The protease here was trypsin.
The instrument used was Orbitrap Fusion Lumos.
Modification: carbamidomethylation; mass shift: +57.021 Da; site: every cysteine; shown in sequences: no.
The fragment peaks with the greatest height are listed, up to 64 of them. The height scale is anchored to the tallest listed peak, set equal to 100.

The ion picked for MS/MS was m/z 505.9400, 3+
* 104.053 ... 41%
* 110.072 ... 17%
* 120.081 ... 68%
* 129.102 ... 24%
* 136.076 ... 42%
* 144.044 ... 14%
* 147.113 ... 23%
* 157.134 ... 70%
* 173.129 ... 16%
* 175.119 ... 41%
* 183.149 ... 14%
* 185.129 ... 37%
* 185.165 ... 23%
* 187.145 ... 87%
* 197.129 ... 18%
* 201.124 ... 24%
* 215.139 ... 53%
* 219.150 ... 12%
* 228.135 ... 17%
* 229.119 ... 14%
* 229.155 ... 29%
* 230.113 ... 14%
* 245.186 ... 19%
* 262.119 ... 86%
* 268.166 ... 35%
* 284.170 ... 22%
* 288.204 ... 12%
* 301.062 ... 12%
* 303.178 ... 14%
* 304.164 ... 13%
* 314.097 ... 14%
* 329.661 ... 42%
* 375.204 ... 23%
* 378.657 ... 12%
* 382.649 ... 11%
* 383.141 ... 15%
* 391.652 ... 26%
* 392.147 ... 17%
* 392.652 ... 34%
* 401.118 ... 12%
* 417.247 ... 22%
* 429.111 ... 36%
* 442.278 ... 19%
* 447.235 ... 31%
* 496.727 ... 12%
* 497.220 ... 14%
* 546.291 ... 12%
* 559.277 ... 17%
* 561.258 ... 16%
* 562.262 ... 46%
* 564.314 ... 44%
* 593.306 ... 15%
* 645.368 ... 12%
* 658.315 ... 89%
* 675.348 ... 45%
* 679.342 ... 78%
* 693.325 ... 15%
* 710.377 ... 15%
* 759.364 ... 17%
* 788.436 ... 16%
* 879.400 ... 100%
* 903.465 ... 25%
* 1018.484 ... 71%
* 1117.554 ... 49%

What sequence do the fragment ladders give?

With a charge of 3+, the precursor at m/z 505.9400 amounts to 1514.798 Da as a neutral molecule.

y-ion ladder, read starting at the C-terminus, from H2O plus a proton (19.018):
y1 147.113: +128.095 = K
y2 284.170: +137.057 = H
y3 447.235: +163.065 = Y
y4 562.262: +115.027 = D
y5 675.348: +113.086 = L/I
y6 788.436: +113.088 = L/I
y7 903.465: +115.029 = D
y8 1018.484: +115.019 = D
y9 1117.554: +99.070 = V
Between the last y ion and the whole peptide (MH+): 398.25 = an unread stretch

The steps fix <398.25>VDDLLDYHK, where a mass stands for residues that they leave open. L stands for leucine or isoleucine, which have the same mass.

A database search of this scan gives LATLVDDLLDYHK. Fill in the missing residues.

- LATL: calculated 398.253, observed 398.25
The whole peptide comes to 1514.798 Da, against 1514.798 measured.

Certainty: secure
Labelled peaks:
  658.315 y5-NH3
  1018.484 y8
  157.134 a2
  1117.554 y9
  562.262 y4
  675.348 y5
  136.076 imm(Y)
  329.661 y5-NH3²⁺
  185.129 b2
  268.166 b3-H2O
  447.235 y3
  903.465 y7
  129.102 y1-H2O
  147.113 y1
  284.170 y2
  110.072 imm(H)
  559.277 y9²⁺
  788.436 y6
  710.377 b7-H2O